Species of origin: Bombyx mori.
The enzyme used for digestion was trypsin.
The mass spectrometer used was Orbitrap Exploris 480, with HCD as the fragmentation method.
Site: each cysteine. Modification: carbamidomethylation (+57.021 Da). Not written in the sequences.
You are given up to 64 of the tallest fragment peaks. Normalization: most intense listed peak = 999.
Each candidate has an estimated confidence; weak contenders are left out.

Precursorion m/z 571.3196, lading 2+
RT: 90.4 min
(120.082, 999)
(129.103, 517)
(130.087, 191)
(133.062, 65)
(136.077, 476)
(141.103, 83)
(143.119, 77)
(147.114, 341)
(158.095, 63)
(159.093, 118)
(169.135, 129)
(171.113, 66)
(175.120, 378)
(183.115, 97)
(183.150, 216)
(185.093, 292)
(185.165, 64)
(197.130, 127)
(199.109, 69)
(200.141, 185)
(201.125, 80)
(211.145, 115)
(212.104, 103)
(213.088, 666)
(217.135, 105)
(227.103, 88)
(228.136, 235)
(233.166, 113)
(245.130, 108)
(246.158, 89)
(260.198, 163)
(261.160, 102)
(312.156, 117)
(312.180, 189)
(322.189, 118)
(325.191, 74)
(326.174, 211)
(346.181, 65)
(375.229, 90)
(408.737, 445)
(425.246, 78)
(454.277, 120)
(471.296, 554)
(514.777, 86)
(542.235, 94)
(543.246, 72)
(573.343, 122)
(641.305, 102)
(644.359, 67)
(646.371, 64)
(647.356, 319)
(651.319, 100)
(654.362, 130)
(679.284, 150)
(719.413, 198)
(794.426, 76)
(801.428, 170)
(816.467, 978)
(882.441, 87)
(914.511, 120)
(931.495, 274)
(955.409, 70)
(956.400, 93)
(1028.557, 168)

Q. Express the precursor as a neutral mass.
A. Taking the proton mass 1.00728 off the m/z and then multiplying by 2 gives 1140.625 Da.

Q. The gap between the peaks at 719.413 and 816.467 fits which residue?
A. The peaks are 97.054 apart, matching proline (P) with residue mass 97.053.

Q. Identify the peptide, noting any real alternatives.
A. LPDPFTPNLK
Estimated confidence: high
Not ruled out: -

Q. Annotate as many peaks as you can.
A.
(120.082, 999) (immonium F)
(129.103, 517) (y1-H2O)
(130.087, 191) (y1-NH3)
(133.062, 65) (?)
(136.077, 476) (?)
(141.103, 83) (?)
(143.119, 77) (?)
(147.114, 341) (y1)
(158.095, 63) (?)
(159.093, 118) (?)
(169.135, 129) (?)
(171.113, 66) (internal TP-CO)
(175.120, 378) (?)
(183.115, 97) (?)
(183.150, 216) (a2)
(185.093, 292) (internal PD-CO)
(185.165, 64) (?)
(197.130, 127) (?)
(199.109, 69) (internal TP)
(200.141, 185) (internal NL-CO)
(201.125, 80) (?)
(211.145, 115) (b2)
(212.104, 103) (internal PN)
(213.088, 666) (internal PD)
(217.135, 105) (internal PF-CO)
(227.103, 88) (?)
(228.136, 235) (internal NL)
(233.166, 113) (?)
(245.130, 108) (internal PF)
(246.158, 89) (?)
(260.198, 163) (y2)
(261.160, 102) (?)
(312.156, 117) (?)
(312.180, 189) (?)
(322.189, 118) (?)
(325.191, 74) (internal PNL)
(326.174, 211) (b3)
(346.181, 65) (internal PFT)
(375.229, 90) (?)
(408.737, 445) (y7²⁺)
(425.246, 78) (?)
(454.277, 120) (?)
(471.296, 554) (y4)
(514.777, 86) (y9²⁺)
(542.235, 94) (?)
(543.246, 72) (?)
(573.343, 122) (?)
(641.305, 102) (?)
(644.359, 67) (?)
(646.371, 64) (?)
(647.356, 319) (?)
(651.319, 100) (?)
(654.362, 130) (?)
(679.284, 150) (?)
(719.413, 198) (y6)
(794.426, 76) (?)
(801.428, 170) (?)
(816.467, 978) (y7)
(882.441, 87) (b8)
(914.511, 120) (?)
(931.495, 274) (y8)
(955.409, 70) (?)
(956.400, 93) (?)
(1028.557, 168) (y9)

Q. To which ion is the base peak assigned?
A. Identity of m/z 120.082: immonium F - the immonium ion of phenylalanine.

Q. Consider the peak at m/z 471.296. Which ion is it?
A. m/z 471.296: y4, the last 4 residues (PNLK), charge 1+.

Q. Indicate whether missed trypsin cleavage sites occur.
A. There are none.